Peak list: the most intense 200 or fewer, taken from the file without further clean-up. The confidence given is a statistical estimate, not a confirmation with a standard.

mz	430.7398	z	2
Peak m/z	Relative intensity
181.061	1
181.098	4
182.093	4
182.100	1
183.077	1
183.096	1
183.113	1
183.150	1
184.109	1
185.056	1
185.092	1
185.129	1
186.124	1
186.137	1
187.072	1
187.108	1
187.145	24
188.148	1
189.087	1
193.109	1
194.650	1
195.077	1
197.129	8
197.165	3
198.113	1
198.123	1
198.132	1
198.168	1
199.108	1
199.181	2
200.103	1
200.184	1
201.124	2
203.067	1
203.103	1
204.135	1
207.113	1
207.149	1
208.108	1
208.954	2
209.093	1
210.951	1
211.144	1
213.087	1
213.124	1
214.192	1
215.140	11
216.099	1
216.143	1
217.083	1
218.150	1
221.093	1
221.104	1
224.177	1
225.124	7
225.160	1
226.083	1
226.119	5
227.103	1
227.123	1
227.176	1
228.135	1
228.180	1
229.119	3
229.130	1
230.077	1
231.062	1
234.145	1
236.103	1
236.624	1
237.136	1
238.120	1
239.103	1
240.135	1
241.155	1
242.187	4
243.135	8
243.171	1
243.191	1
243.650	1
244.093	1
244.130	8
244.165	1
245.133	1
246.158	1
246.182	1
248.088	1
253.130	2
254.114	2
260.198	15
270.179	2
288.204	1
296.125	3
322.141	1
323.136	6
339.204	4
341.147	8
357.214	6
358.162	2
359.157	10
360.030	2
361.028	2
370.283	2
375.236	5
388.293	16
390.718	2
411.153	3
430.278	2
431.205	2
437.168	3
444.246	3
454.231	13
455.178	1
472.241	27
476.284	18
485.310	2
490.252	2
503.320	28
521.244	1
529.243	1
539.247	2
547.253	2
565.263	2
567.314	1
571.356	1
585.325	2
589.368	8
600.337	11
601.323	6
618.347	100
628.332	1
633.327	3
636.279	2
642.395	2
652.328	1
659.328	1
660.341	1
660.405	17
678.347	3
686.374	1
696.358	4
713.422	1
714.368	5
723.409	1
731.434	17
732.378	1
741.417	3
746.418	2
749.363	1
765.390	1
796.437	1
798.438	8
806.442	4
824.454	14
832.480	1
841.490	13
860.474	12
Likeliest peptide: (fo)-TLDDKLK, 85%
Modifications: formylation on the N-terminus | Precursor mass error: -0.1 ppm | Share of listed intensity explained: 54% | Cleavages seen: 6 of 6 | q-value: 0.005 | Protein match: Acetyl-CoA carboxylase (ACC1, Q00955) | Location: 2181-2187 | Order not fixed by the main ion series: none
Ion assignments: 201.124 (int(LD-CO)) | 203.067 (int(DD-CO)) | 215.140 (a2) | 216.143 (a2 M+1) | 225.124 (b2-H2O) | 229.119 (int(LD)) | 231.062 (int(DD)) | 242.187 (y2-H2O) | 243.135 (b2) | 243.171 (y2-NH3) | 243.191 (y2-H2O M+1) | 243.650 (y4-NH3^2+) | 244.130 (int(DK)) | 245.133 (int(DK) M+1) | 260.198 (y2) | 357.214 (y6-H2O^2+) | 358.162 (b3) | 359.157 (int(DDK)) | 370.283 (y3-H2O) | 388.293 (y3) | 455.178 (b4-H2O) | 472.241 (int(LDDK)) | 485.310 (y4-H2O) | 503.320 (y4) | 600.337 (y5-H2O) | 601.323 (y5-NH3) | 618.347 (y5) | 686.374 (a6) | 696.358 (b6-H2O) | 713.422 (y6-H2O) | 714.368 (b6) | 731.434 (y6) | 860.474 (p)

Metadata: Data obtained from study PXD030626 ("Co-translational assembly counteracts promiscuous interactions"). The sample under study is from Saccharomyces cerevisiae. Conditions of this sample: material: affinity pull-down eluate. The sample was digested using trypsin. The instrument was Orbitrap Fusion Lumos. Note that fragments of known charge are reported as if singly charged.